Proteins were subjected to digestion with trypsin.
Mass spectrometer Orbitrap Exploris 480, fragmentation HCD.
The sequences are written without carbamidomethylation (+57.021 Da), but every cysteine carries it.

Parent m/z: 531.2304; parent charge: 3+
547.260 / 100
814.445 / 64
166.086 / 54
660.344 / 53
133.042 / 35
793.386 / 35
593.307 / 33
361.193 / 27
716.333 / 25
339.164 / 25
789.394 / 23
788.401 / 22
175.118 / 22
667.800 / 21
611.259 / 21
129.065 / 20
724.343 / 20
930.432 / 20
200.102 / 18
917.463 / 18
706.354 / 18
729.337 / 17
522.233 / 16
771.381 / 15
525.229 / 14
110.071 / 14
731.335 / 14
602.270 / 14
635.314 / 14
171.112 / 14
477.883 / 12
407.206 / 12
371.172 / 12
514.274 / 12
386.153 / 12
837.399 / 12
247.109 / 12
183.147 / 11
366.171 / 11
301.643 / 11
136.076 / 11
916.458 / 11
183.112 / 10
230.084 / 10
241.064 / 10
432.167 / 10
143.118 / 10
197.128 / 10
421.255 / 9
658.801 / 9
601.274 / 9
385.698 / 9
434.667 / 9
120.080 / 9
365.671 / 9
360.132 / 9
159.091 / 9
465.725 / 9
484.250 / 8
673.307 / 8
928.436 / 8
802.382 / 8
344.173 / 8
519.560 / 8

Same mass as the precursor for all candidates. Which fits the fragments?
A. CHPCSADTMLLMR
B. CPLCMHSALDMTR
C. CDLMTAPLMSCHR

It's B: CPLCMHSALDMTR.

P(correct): 99%
Annotation: 175.118 (y1) | 407.206 (y3) | 522.233 (y4) | 635.314 (y5) | 706.354 (y6) | 793.386 (y7) | 930.432 (y8) | 465.725 (y8 2+) | 611.259 (y10 2+) | 667.800 (y11 2+) | 716.333 (y12 2+) | 371.172 (b3) | 658.801 (y11-H2O 2+) | 434.667 (b7-H2O 2+) | 133.042 (a1) | 525.229 (precursor-H2O 3+) | 110.071 (H immonium)